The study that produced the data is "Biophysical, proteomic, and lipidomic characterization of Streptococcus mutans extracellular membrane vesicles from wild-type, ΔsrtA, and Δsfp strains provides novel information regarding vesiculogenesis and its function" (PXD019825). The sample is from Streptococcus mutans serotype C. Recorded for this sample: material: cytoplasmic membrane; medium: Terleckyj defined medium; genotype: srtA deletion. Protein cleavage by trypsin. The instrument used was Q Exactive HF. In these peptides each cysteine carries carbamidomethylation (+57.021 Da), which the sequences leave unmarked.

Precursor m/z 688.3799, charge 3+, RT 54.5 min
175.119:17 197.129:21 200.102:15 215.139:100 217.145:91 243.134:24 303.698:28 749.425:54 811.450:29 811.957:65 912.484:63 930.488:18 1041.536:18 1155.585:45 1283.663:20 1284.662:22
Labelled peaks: 175.119 is y1, 749.425 is y6, 912.484 is y7, 1041.536 is y8, 1155.585 is y9, 1283.663 is y10, 811.450 is y13++, 243.134 is b2, 215.139 is a2, 200.102 is internal AQ, 1284.662 is y10 M+1
Possible sequences:
1. ELAQPLKKNEYGQYLLR | high, 99%
Modified residues: none
Chemical formula: C94H151N25O27
Calculated mass: 2062.1211 Da
Error: -1.6 ppm
Explained intensity: 65%
Backbone bonds with an ion: 8 of 16
Protein: Glucose-1-phosphate thymidylyltransferase (rmlA, P95778)
Protein positions: 268-284
Protein's organism: Streptococcus mutans
Residues the ladder does not order: E1-L2, A3-Q4, P5-K7, G12-L16